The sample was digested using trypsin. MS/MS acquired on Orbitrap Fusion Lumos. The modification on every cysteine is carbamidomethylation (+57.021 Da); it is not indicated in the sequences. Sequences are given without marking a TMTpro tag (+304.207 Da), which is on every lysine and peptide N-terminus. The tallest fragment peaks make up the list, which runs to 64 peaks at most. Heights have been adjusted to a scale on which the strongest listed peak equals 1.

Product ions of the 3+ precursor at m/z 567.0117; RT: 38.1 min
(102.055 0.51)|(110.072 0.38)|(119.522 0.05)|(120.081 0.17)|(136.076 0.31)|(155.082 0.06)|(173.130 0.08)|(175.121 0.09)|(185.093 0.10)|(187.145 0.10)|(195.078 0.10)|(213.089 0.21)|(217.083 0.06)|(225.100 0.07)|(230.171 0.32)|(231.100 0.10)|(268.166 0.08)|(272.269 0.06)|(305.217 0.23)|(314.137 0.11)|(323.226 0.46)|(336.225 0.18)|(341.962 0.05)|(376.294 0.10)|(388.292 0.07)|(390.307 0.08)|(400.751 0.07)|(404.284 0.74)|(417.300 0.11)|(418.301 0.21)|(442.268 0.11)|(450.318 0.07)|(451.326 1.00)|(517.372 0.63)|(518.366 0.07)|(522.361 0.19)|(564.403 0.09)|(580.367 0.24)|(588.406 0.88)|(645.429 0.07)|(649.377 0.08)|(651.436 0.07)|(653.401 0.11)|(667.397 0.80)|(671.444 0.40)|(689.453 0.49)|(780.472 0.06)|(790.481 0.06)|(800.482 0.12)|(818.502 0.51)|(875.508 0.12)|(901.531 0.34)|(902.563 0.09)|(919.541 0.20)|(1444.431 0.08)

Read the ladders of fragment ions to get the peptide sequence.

Neutral mass 1698.013 Da (precursor m/z 567.0117, 3+).

With water plus a proton (19.018) as the starting point, the y ladder from the C-terminus reads:
y1 451.326: +432.308 = K(+304.21)
y2 580.367: +129.041 = E
y3 667.397: +87.030 = S
y4 780.472: +113.075 = L/I
Last y -> MH+ (whole peptide): 918.55 = an unassigned stretch

Series: b; read from: N-terminus; start: a proton (1.007):
b1 404.284: +403.277 = V with the terminal +304.21
b2 517.372: +113.088 = L/I
b3 588.406: +71.034 = A
b4 689.453: +101.047 = T
b5 818.502: +129.049 = E
b6 919.541: +101.039 = T

VLATETLSEK, calculated mass 1698.006 Da, is the peptide that was matched. Telling L from I takes more than these masses.

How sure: 99%
Peak assignments:
mz,ion
451.326,y1
588.406,b3
667.397,y3
404.284,b1
517.372,b2
818.502,b5
102.055,imm(E)
689.453,b4
671.444,b4-H2O
901.531,b6-H2O
580.367,y2
305.217,cleaved tag
213.089,internal TE-H2O
919.541,b6
800.482,b5-H2O
231.100,internal TE
376.294,a1
649.377,y3-H2O
780.472,y4
217.083,internal SE